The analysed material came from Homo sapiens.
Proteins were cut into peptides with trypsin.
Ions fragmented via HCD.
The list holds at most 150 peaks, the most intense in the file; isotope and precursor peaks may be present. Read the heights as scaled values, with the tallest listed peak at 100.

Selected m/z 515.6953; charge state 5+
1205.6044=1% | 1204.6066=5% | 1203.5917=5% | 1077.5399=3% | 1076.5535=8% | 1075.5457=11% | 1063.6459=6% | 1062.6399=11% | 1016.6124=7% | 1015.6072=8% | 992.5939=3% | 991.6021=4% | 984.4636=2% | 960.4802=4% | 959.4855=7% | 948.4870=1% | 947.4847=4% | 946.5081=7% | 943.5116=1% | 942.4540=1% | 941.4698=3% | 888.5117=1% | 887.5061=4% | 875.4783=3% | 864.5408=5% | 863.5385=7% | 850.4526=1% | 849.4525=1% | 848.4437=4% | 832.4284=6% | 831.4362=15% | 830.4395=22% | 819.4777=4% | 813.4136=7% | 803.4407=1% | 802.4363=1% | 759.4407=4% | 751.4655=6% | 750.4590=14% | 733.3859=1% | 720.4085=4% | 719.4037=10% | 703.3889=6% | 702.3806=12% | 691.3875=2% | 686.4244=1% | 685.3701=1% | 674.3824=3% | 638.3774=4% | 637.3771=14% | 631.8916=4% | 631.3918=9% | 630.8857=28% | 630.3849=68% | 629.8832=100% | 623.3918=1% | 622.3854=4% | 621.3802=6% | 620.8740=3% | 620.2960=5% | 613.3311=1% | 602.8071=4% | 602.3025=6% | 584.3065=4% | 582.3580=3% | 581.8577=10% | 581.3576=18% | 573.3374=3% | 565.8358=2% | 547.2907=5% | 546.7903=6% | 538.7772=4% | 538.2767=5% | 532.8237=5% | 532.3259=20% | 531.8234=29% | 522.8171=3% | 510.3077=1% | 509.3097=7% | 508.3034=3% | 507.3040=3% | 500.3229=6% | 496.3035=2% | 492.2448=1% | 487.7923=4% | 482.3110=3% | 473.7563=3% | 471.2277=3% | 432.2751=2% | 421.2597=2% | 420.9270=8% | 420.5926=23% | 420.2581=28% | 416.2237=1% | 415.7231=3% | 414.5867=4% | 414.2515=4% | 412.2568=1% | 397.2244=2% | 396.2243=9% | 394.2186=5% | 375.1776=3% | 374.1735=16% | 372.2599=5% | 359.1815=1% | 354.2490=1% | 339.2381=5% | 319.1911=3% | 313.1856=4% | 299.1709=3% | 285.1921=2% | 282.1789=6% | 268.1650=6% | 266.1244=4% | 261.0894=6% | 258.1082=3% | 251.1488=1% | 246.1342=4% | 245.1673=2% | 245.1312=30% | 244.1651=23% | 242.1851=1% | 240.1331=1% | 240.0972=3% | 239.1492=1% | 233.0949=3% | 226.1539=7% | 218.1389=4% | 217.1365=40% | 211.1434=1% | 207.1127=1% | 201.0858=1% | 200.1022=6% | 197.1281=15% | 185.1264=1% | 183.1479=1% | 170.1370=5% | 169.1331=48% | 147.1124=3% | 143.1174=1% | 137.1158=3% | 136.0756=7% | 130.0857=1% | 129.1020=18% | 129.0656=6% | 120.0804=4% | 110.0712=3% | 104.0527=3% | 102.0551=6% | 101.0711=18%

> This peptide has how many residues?
It has 22 residues.

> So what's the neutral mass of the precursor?
M = (m/z − 1.00728) × 5 = 2573.440 Da.

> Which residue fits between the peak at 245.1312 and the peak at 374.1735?
Here the gap is 129.0423, a match for glutamate (E) with its residue mass of 129.0426.

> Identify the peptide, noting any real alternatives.
LMEPLKYAEQLPVAQIIHQKPK
Assignment confidence: 99%

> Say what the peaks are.
imm. Q (101.0711) | imm. E (102.0551) | imm. M (104.0527) | imm. H (110.0712) | y1-H2O (129.1020) | y1-NH3 (130.0857) | imm. Y (136.0756) | y1 (147.1124) | PV-CO internal (169.1331) | PV-CO internal 13C (170.1370) | PL-CO internal (183.1479) | PV internal (197.1281) | AQ internal (200.1022) | AE internal (201.0858) | PL internal (211.1434) | a2 (217.1365) | a2 13C (218.1389) | y2-H2O (226.1539) | ME-CO internal (233.0949) | EQ-H2O internal (240.0972) | LK internal (242.1851) | y2 (244.1651) | b2 (245.1312) | y2 13C (245.1673) | b2 13C (246.1342) | IH internal (251.1488) | EQ internal (258.1082) | ME internal (261.0894) | HQ internal (266.1244) | PVA internal (268.1650) | VAQ internal (299.1709) | AQI internal (313.1856) | y5²⁺ (319.1911) | PLK internal (339.2381) | y3-H2O (354.2490) | y3 (372.2599) | b3 (374.1735) | b3 13C (375.1776) | HQK internal (394.2186) | PVAQ internal (396.2243) | PVAQ internal 13C (397.2244) | VAQI internal (412.2568) | y11³⁺ (420.2581) | y11³⁺ 13C (420.5926) | y11³⁺ 13C2 (420.9270) | y11³⁺ 13C3 (421.2597) | y7²⁺ (432.2751) | b4 (471.2277) | b8²⁺ (473.7563) | y4-H2O (482.3110) | y8-NH3²⁺ (487.7923) | KYAE internal (492.2448) | y8²⁺ (496.3035) | y4 (500.3229) | IHQK internal (507.3040) | PVAQI internal (509.3097) | y9²⁺ (531.8234) | y9²⁺ 13C (532.3259) | y9²⁺ 13C2 (532.8237) | b9²⁺ (538.2767) | b9²⁺ 13C (538.7772) | PLKYA internal (573.3374) | y10²⁺ (581.3576) | y10²⁺ 13C (581.8577) | y10²⁺ 13C2 (582.3580) | b5 (584.3065) | b10²⁺ (602.3025) | b10²⁺ 13C (602.8071) | y11²⁺ (629.8832) | y11²⁺ 13C (630.3849) | y11²⁺ 13C2 (630.8857) | y11²⁺ 13C3 (631.3918) | y5 (637.3771) | y5 13C (638.3774) | y12²⁺ (686.4244) | PLKYAE internal (702.3806) | PLKYAE internal 13C (703.3889) | y6 (750.4590) | y6 13C (751.4655) | y7 (863.5385) | y7 13C (864.5408) | b8 (946.5081) | y8 (991.6021) | y9 (1062.6399) | y9 13C (1063.6459) | b9 (1075.5457) | b9 13C (1076.5535)

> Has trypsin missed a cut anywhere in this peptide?
The count is 1, after K6.

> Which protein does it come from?
GPI-anchor transamidase (PIGK, Q92643), residues 339 to 360.